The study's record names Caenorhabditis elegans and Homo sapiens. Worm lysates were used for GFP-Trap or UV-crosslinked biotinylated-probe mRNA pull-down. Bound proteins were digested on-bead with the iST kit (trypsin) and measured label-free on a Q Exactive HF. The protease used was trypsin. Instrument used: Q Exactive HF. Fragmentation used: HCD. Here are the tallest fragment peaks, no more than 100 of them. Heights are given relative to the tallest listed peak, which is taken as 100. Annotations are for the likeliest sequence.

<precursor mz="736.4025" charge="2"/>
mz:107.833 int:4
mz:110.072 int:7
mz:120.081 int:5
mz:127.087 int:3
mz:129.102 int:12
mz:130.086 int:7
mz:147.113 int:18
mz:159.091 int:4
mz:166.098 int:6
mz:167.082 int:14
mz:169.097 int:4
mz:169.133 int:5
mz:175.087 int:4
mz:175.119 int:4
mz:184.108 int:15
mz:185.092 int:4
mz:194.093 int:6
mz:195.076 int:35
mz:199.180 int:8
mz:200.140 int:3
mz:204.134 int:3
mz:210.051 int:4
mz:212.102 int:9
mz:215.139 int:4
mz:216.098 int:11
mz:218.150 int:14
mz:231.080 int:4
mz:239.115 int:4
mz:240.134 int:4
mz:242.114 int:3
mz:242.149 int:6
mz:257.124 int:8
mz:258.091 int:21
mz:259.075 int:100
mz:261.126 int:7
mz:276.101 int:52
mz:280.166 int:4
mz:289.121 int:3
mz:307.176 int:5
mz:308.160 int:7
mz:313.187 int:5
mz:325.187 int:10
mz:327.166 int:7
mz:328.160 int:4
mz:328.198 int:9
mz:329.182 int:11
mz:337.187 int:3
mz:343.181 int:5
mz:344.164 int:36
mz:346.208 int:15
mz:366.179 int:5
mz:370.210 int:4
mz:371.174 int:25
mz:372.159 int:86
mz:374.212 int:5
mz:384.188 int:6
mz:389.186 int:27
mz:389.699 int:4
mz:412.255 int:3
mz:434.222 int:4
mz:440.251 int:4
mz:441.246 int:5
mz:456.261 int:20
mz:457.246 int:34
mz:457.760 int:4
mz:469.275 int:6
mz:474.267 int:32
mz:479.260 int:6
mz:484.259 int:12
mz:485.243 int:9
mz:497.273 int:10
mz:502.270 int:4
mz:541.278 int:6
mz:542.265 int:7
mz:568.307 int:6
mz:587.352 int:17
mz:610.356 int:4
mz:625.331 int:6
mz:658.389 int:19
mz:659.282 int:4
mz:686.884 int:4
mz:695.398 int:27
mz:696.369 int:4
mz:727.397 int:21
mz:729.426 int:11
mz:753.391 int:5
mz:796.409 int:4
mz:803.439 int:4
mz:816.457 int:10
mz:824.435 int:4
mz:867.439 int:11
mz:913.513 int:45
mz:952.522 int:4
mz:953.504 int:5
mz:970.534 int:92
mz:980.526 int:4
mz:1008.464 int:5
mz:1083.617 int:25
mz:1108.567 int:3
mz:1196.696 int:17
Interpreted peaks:
y1-H2O+ 129.102
y1-NH3+ 130.086
y1+ 147.113
int PS-H2O 167.082
int PS 185.092
y2-H2O+ 200.140
b2-CH4SO+ 212.102
y2+ 218.150
int GPS 242.114
int IQ 242.149
int QQ 257.124
b2-H2O+ 258.091
b2-NH3+ 259.075
int M[+15.9949]L 261.126
b2+ 276.101
int AIQ 313.187
b3-CH4SO+ 325.187
int PSAA 327.166
int QQA 328.160
y3-H2O+ 328.198
y3-NH3+ 329.182
y3+ 346.208
int IQQ 370.210
b3-H2O+ 371.174
b3-NH3+ 372.159
int M[+15.9949]LL 374.212
b3+ 389.186
int PSAAI 440.251
int AIQQ 441.246
y4+ 474.267
b4-H2O+ 484.259
b4-NH3+ 485.243
b4+ 502.270
b5-H2O+ 541.278
b5-NH3+ 542.265
int PSAAIQ 568.307
y5+ 587.352
y6+ 658.389
prec-H2O++ 727.397
y7+ 729.426
b8-H2O+ 796.409
y8+ 816.457
b9-H2O+ 867.439
y9+ 913.513
y10-H2O+ 952.522
y10-NH3+ 953.504
y10+ 970.534
b10-H2O+ 980.526
y11+ 1083.617
y12+ 1196.696
Top candidate: QM[+15.9949]LLGPSAAIQQAK, 99%
Chemical formula: C63H110N18O20S
Calculated mass: 1470.7864 Da
Matched intensity: 69%
Cleavages seen: 12 of 13
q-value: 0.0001
Source protein: Mitochondrial import receptor subunit TOM22 homolog (tomm-22, O17287)
Measured neutral mass: 1470.790 Da
Order taken from the database: Q1-M2